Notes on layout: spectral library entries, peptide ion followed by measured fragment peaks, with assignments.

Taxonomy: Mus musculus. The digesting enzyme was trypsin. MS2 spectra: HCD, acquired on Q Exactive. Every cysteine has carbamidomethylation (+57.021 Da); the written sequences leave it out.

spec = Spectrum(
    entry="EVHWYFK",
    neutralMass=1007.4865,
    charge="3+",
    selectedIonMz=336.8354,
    peak_list=[(72.081, 31, "imm V"), (81.070, 11), (84.045, 62, "imm E-18"), (84.081, 94, "imm K-17"), (86.097, 9), (102.055, 11, "a1"), (107.049, 13), (110.071, 94, "imm H"), (115.075, 9), (120.081, 100, "imm F"), (123.117, 24), (129.102, 74, "y1-18"), (130.065, 56), (130.086, 60, "y1-17"), (136.075, 39, "imm Y"), (143.094, 34), (147.112, 77, "y1"), (159.091, 21, "imm W"), (166.061, 10), (170.059, 16), (183.112, 58), (202.107, 20), (212.114, 14), (237.134, 12, "internal VH"), (248.106, 89), (253.628, 17), (283.144, 11), (294.180, 53, "y2"), (296.150, 9, "internal HW-28"), (320.171, 18), (322.154, 8), (324.145, 16, "internal HW"), (335.160, 20), (348.166, 58, "b3-18"), (390.694, 27, "y5^2"), (405.187, 15), (422.214, 22), (457.244, 11, "y3"), (534.245, 11, "b4-18"), (643.323, 8, "y4")]
)
Estimated probability: 0.99